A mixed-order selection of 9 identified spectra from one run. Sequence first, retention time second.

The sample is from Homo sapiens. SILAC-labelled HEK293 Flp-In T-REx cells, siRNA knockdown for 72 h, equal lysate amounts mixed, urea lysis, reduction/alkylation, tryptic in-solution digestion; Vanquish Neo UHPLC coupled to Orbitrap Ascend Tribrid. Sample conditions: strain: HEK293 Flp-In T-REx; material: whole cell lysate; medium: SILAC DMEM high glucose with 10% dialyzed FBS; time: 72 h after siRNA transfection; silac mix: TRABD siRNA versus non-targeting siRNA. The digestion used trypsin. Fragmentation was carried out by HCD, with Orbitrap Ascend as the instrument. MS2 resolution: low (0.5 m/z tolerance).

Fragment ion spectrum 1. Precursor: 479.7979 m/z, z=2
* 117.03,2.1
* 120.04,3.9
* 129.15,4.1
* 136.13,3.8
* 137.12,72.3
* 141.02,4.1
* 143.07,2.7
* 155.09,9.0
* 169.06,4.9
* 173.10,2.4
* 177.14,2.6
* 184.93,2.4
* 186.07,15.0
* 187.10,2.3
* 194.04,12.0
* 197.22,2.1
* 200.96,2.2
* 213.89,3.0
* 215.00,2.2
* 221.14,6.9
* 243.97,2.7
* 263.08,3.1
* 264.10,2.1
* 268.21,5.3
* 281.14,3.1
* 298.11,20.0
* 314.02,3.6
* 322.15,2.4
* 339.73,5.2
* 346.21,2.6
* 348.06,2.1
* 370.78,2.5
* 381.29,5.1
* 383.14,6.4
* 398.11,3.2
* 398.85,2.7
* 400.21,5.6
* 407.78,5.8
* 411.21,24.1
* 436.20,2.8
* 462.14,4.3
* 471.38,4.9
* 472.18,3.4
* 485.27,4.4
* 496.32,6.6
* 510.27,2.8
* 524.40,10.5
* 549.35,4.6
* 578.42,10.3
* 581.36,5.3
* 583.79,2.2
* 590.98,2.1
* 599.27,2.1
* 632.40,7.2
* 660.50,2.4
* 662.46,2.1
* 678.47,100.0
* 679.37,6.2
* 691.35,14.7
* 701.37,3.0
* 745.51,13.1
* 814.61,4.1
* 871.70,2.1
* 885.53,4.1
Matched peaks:
- 678.47: y6
- 137.12: y1-H2O
- 691.35: b7
- 578.42: b6
- 155.09: y1
- 679.37: y6 M+1
- 268.21: y2
- 581.36: y5
- 381.29: y3
- 814.61: y7
- 281.14: b3
- 263.08: b3-H2O
- 510.27: y4
- 660.50: y6-H2O
- 117.03: a2
Peptide call: SGK[+8.0142]PAELLK[+8.0142] (confident, 99%)
Eluted at 21.4 min

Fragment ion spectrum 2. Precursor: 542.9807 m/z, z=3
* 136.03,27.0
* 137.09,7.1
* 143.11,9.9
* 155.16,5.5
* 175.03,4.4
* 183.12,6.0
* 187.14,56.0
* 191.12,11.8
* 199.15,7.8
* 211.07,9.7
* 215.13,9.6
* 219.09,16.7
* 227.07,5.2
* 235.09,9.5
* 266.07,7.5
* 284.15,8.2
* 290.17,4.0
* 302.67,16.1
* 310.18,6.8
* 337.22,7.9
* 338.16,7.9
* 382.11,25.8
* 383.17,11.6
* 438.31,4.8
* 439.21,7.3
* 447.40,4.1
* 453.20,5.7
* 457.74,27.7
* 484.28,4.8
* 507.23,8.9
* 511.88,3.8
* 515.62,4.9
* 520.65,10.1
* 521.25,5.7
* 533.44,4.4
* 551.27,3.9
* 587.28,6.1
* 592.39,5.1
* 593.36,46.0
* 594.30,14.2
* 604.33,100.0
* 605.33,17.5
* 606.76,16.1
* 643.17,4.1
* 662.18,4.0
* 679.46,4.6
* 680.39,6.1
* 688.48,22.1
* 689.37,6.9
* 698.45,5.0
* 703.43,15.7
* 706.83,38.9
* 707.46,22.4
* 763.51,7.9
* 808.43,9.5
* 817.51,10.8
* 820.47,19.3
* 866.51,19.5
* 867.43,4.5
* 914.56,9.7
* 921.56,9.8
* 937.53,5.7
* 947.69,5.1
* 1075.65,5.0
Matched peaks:
- 187.14: a2
- 593.36: y5
- 706.83: y12++
- 688.48: y6-H2O
- 606.76: y10++
- 594.30: y5 M+1
- 921.56: b8
- 215.13: b2
- 808.43: b7
- 284.15: y2
- 763.51: y13++
- 689.37: y6-H2O M+1
- 680.39: b6
- 155.16: y1
- 947.69: y8
- 1075.65: y9
Peptide call: TLAEHQQLIPLVEK[+8.0142] (confident, 99%)
Eluted at 51.8 min

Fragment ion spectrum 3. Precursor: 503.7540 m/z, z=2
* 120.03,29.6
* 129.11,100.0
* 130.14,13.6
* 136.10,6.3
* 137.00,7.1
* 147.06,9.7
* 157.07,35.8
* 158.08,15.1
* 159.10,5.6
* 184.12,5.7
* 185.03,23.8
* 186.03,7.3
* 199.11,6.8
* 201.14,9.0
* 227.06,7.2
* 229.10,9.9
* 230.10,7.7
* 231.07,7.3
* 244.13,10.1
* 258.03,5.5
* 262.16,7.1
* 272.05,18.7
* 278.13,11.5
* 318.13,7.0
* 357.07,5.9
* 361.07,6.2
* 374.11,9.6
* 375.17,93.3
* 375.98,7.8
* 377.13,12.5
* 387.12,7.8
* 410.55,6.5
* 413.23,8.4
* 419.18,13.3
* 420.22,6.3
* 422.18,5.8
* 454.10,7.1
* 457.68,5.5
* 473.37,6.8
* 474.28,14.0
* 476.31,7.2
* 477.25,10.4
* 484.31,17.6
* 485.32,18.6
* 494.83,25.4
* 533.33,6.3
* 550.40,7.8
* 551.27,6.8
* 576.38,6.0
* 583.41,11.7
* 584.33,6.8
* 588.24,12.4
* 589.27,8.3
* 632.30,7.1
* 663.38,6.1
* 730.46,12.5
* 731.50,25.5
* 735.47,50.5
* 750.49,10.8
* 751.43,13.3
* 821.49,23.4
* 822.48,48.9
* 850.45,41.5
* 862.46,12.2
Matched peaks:
- 129.11: a1
- 375.17: y3
- 735.47: y6
- 850.45: y7
- 157.07: b1
- 120.03: imm(F)
- 494.83: prec-H2O++
- 272.05: b2
- 474.28: y4
- 419.18: b3
- 588.24: y5
- 278.13: y2
- 244.13: a2
- 147.06: y1
- 375.98: y3 M+1
- 632.30: b5
- 533.33: b4
Peptide call: [+57.0215]-VDFNVPMK (fairly confident, 90%)
Eluted at 45.3 min

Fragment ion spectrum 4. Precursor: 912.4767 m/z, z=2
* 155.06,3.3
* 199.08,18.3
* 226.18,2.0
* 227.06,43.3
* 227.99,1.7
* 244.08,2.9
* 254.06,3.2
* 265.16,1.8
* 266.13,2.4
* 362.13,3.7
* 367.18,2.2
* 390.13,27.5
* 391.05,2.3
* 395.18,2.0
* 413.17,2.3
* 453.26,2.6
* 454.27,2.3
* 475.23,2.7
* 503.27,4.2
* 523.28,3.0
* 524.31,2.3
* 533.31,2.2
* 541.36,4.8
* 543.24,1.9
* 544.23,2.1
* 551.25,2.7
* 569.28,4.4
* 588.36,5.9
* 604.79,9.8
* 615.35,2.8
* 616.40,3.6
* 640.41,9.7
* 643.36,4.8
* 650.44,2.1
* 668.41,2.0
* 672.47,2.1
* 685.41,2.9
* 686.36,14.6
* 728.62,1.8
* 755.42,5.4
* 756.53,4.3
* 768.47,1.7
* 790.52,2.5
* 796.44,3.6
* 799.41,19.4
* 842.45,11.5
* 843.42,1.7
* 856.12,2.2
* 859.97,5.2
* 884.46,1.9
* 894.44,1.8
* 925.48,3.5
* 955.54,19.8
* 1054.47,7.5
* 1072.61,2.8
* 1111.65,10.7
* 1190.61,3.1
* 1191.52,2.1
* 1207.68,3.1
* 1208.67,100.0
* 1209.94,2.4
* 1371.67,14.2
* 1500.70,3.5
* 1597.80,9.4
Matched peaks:
- 1208.67: y11
- 227.06: b2
- 955.54: y8
- 799.41: y14++
- 199.08: a2
- 686.36: y12++
- 1371.67: y12
- 842.45: y7
- 1111.65: y10
- 604.79: y11++
- 640.41: y5
- 1597.80: y14
- 1054.47: y9
- 588.36: a5
- 755.42: y6
- 541.36: y4
- 616.40: b5
- 1500.70: y13
- 155.06: y1
- 1190.61: y11-H2O
- 523.28: y4-H2O
- 685.41: a6
- 453.26: b4
- 790.52: y14-H2O++
- 266.13: y2-H2O
- 413.17: y3
- 856.12: y15++
- 1191.52: y11-H2O M+1
- 843.42: y7 M+1
Peptide call: LLPEYPGVLSDVQEEK[+8.0142] (confident, 99%)
Eluted at 60.9 min

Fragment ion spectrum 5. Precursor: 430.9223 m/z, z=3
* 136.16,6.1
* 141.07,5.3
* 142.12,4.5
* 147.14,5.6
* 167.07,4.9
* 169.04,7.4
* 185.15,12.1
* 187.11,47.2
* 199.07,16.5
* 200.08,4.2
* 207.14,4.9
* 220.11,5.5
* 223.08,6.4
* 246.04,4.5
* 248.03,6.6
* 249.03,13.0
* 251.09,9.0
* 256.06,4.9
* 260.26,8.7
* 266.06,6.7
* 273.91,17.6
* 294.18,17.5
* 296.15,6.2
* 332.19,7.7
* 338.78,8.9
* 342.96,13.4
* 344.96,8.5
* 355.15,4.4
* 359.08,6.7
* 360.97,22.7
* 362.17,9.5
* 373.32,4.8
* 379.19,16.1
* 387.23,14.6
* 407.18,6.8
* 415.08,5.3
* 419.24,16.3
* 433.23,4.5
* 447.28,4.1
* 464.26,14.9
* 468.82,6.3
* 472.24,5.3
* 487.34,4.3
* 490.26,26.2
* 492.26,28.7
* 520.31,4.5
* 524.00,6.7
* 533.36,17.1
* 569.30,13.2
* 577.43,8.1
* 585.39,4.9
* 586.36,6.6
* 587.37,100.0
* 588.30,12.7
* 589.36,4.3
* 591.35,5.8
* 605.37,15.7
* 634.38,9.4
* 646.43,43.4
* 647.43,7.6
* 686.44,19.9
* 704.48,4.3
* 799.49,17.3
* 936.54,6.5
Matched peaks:
- 587.37: y5
- 492.26: b4
- 490.26: y4
- 686.44: y6
- 294.18: y5++ or b5-H2O++
- 799.49: y7
- 419.24: y3
- 605.37: b5
- 464.26: a4
- 569.30: y5-H2O
- 588.30: y5 M+1
- 185.15: y1
- 332.19: y2
- 936.54: y8
- 468.82: y8++
- 472.24: y4-H2O
- 355.15: b3
- 704.48: b6
Peptide call: IIQHLVPASFR[+10.0083] (confident, 99%)
Eluted at 47.6 min

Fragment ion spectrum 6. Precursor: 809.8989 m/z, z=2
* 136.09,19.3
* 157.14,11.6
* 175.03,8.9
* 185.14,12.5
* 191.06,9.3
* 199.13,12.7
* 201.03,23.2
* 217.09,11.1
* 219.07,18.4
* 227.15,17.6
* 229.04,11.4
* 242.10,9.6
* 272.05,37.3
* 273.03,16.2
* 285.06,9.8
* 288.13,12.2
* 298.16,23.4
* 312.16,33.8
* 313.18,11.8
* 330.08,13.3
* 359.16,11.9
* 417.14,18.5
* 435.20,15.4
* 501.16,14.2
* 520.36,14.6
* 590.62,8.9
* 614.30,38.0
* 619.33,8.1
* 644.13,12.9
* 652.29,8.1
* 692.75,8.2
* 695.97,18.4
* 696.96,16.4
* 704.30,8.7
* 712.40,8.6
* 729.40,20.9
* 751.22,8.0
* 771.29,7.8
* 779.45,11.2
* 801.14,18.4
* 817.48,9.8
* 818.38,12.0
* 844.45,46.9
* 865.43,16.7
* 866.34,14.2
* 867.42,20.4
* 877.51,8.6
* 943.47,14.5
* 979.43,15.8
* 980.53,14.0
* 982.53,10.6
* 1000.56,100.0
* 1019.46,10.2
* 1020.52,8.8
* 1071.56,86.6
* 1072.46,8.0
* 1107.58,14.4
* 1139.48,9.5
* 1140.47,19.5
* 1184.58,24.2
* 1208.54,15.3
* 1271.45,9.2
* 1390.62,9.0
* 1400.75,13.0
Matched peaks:
- 1000.56: y10
- 1071.56: y11
- 844.45: y8
- 614.30: y6
- 1184.58: y12
- 201.03: b2-H2O
- 729.40: y7
- 417.14: b4-H2O
- 219.07: b2
- 801.14: prec-H2O++
- 435.20: b4
- 520.36: a5
- 943.47: y9
- 501.16: y5 or y10++
- 1400.75: y14
- 185.14: y1
- 288.13: b3-H2O
- 982.53: y10-H2O
- 242.10: y2
- 191.06: a2
- 712.40: y7-NH3
- 619.33: b6
- 1072.46: y11 M+1
Peptide call: FASEIAGVDDLGTTGR[+10.0083] (confident, 99%)
Eluted at 50.3 min

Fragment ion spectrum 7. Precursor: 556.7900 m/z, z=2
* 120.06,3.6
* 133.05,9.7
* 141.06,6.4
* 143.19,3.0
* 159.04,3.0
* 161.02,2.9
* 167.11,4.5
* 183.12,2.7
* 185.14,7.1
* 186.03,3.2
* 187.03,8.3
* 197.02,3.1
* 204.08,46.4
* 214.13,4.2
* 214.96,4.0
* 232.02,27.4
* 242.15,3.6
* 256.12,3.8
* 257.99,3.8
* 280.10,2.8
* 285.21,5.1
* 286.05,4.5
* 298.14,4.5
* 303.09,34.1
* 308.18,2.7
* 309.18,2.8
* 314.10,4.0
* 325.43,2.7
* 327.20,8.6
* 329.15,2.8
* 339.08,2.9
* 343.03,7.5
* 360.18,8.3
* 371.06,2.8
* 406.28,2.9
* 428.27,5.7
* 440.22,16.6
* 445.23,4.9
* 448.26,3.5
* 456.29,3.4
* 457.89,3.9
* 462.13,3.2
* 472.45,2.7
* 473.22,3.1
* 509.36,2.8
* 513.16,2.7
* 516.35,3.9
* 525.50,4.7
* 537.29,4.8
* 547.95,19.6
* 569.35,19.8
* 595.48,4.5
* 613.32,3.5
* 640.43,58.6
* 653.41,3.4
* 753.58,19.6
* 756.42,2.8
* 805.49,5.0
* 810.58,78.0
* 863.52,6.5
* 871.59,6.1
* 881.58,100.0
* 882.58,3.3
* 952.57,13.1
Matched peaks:
- 881.58: y9
- 810.58: y8
- 640.43: y6
- 204.08: a2
- 303.09: b3
- 232.02: b2
- 569.35: y5
- 547.95: prec-H2O++
- 753.58: y7
- 440.22: y4
- 952.57: y10
- 133.05: a1
- 327.20: y3
- 360.18: b4
- 185.14: y1
- 863.52: y9-H2O
- 445.23: a5
- 167.11: y1-H2O
- 214.13: b2-H2O
- 256.12: y2
- 882.58: y9 M+1
- 473.22: b5
- 309.18: y3-H2O
Peptide call: C[+57.0215]AAGLAELAAR[+10.0083] (confident, 99%)
Eluted at 40.6 min

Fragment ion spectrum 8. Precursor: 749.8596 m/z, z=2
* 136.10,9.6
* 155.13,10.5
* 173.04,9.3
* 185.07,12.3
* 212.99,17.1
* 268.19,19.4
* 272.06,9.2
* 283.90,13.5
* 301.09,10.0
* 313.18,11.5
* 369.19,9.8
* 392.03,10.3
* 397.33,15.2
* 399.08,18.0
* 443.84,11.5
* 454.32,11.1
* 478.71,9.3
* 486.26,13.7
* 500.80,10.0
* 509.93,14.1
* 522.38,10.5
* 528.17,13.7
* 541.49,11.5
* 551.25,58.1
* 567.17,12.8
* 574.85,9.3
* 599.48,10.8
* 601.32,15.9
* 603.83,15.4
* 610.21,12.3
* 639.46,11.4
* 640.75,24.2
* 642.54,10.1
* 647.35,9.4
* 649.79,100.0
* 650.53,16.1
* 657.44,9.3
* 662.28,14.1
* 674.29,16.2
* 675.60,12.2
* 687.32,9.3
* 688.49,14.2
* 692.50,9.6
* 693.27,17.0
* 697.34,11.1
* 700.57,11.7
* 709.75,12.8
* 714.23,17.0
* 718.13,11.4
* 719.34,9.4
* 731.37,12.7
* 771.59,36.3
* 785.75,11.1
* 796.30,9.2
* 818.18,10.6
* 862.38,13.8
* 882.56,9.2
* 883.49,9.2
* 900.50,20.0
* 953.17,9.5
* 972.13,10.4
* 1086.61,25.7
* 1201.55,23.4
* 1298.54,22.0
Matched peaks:
- 649.79: y12++
- 551.25: y5
- 771.59: y7
- 1086.61: y10
- 1201.55: y11
- 1298.54: y12
- 900.50: y8
- 268.19: y2
- 693.27: y13++
- 714.23: y6
- 601.32: y11++
- 397.33: y3
- 454.32: y4
- 697.34: y6-NH3
- 599.48: b6
- 155.13: y1
- 136.10: imm(Y)
- 173.04: a2
Peptide call: ISPDGEEGYPGELK[+8.0142] (confident, 99%)
Eluted at 37.0 min

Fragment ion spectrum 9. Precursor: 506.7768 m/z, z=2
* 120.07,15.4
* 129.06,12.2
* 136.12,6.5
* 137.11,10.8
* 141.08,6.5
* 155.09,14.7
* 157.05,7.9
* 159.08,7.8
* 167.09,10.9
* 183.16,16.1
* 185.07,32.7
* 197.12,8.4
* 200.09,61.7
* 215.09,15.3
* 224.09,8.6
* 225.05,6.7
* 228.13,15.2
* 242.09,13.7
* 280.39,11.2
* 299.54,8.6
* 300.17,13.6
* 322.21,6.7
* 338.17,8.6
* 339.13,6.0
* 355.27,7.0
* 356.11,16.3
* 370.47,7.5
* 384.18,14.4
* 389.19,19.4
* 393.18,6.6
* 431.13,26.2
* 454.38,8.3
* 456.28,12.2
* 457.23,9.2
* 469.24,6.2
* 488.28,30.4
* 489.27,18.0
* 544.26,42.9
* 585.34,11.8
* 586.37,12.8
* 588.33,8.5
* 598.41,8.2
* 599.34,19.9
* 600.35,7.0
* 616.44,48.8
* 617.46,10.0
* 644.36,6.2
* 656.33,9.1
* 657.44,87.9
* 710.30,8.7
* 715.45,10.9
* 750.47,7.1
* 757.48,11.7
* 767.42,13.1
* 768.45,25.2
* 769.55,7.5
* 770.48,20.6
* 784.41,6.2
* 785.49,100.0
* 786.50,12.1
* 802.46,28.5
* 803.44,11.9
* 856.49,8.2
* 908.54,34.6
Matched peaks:
- 785.49: y6
- 657.44: y5
- 200.09: a2
- 544.26: y4
- 185.07: y1
- 431.13: y3
- 768.45: y6-NH3
- 356.11: b3
- 228.13: b2
- 300.17: y2
- 767.42: y6-H2O
- 786.50: y6 M+1
- 167.09: y1-H2O
- 338.17: b3-H2O
- 769.55: y6-NH3 M+1
- 393.18: y6++
- 469.24: b4
Peptide call: NLQLLMDR[+10.0083] (confident, 99%)
Eluted at 48.4 min